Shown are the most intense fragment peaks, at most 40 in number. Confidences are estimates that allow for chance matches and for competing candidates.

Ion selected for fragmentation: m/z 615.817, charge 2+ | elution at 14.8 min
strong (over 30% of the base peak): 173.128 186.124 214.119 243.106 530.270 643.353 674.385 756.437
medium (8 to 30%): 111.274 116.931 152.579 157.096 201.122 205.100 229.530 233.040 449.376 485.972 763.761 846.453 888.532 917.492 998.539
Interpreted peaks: y5 (530.270) | y6 (643.353) | y7 (756.437) | y9 (998.539) | a2 (205.100)
Candidates:
- TMNQIISNPGR, probability 90%
PTMs: none; Molecular formula: C50H87N17O17S; Bond coverage: 4 of 10; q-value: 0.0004; Protein: inorganic diphosphatase (CPZ25_018565, A0A4P9CE84); Position in protein: 90-100; Neutral mass: 1229.619 Da; Order not shown by the fragments: T1-M2, N3-Q4, S7-R11

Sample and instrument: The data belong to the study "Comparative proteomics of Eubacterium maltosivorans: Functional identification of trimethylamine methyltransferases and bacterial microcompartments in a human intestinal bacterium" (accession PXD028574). Sampled organism(s): Eubacterium maltosivorans. Experimental condition: material: cells; medium: basal medium with 2.5 g/L peptone and 2.5 g/L yeast extract; treatment: betaine; dose: 20 mM; time: late exponential phase. Proteolysis: trypsin. Measured on Orbitrap Exploris 480 (HCD).